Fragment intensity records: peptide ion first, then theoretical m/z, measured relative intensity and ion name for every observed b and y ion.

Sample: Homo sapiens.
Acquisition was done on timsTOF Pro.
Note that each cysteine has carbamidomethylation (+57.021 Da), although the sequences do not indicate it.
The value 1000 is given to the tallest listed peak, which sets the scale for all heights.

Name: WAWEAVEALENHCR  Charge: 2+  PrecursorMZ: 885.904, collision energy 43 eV
258.124: 1000 "b2"
444.203: 432 "b3"
472.209: 839 "y3"
573.246: 463 "b4"
586.251: 327 "y4"
644.283: 951 "b5"
715.294: 629 "y5"
743.351: 481 "b6"
828.378: 691 "y6"
872.394: 321 "b7"
899.415: 846 "y7"
943.431: 691 "b8"
1028.458: 753 "y8"
1056.515: 605 "b9"
1127.526: 512 "y9"
1185.557: 420 "b10"
1198.563: 457 "y10"
1327.606: 265 "y11"

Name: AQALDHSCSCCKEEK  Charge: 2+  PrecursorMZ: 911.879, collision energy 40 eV
405.198: 549 "y3"
636.310: 1000 "b6"
693.324: 510 "y5"
883.373: 588 "b8"
1130.435: 735 "b10"

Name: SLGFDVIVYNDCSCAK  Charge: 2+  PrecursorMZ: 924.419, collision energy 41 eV
258.145: 309 "b3"
405.213: 509 "b4"
465.213: 939 "y4"
520.240: 442 "b5"
619.309: 1000 "b6"
625.243: 903 "y5"
732.393: 600 "b7"
740.270: 485 "y6"
831.461: 897 "b8"
854.313: 915 "y7"
994.524: 309 "b9"
1017.376: 612 "y8"
1108.567: 236 "b10"
1116.445: 430 "y9"
1229.529: 818 "y10"
1328.597: 339 "y11"
1443.624: 291 "y12"
1647.714: 139 "y14"

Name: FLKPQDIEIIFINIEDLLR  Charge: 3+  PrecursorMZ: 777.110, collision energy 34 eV
516.314: 887 "y4"
645.357: 764 "y5"
842.477: 472 "b7"
971.520: 472 "b8"
985.568: 1000 "y8"
1084.604: 387 "b9"
1132.636: 623 "y9"

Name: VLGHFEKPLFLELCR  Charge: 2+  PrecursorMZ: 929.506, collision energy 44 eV
407.240: 421 "b4"
554.309: 548 "b5"
577.276: 302 "y4"
683.351: 635 "b6"
690.360: 1000 "y5"
811.446: 516 "b7"
837.429: 897 "y6"
1047.566: 992 "y8"
1304.703: 190 "y10"
1451.771: 484 "y11"